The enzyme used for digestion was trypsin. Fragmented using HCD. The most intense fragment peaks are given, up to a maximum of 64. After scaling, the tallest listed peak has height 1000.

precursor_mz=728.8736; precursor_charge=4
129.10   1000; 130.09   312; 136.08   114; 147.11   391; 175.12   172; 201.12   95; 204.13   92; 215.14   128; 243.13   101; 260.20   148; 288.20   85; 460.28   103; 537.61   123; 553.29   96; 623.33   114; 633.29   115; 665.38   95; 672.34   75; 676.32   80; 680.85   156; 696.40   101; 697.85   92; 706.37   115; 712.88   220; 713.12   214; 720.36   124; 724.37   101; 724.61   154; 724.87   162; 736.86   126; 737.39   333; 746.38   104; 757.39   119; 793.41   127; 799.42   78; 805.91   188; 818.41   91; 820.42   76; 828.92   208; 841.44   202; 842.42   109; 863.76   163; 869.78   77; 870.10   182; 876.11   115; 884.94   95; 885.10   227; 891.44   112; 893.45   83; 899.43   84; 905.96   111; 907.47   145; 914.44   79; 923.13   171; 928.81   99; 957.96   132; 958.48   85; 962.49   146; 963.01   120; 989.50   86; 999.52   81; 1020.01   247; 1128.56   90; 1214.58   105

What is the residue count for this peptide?
It has 25 residues.

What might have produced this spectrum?
KLEM[+15.9949]DLKDLEAHIDSANKNRDEAIK
ID confidence: near certain, 99%

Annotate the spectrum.
129.10 y1-18 | 130.09 y1-17 | 147.11 y1 | 215.14 int LE-28 | 243.13 int LE | 260.20 y2 | 460.28 y4 | 537.61 y14^3 | 623.33 y11^2 | 633.29 b5 | 672.34 y12-17^2 | 680.85 y12^2 | 712.88 precursor-64^4 | 713.12 precursor-64^4 isotope | 720.36 b12^2 | 724.37 precursor-18^4 | 724.61 precursor-17^4 | 724.87 precursor-17^4 isotope | 737.39 y13^2 | 746.38 b6 | 805.91 y14^2 | 818.41 b21^3 | 841.44 y15^2 | 885.10 b23^3 | 905.96 y16^2 | 928.81 y24^3 | 962.49 y17^2 | 989.50 b8 | 1020.01 y18^2 | 1214.58 b10-17

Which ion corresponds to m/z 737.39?
m/z: 737.39 | Ion: y13^2 | Description: the last 13 residues (IDSANKNRDEAIK), charge 2+

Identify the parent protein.
Myosin-9 (MYH9, P35579), residues 1614 to 1638.

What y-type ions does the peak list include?
y1, y2, y4, y11, y12, y13, y14, y15, y16, y17, y18 and y24.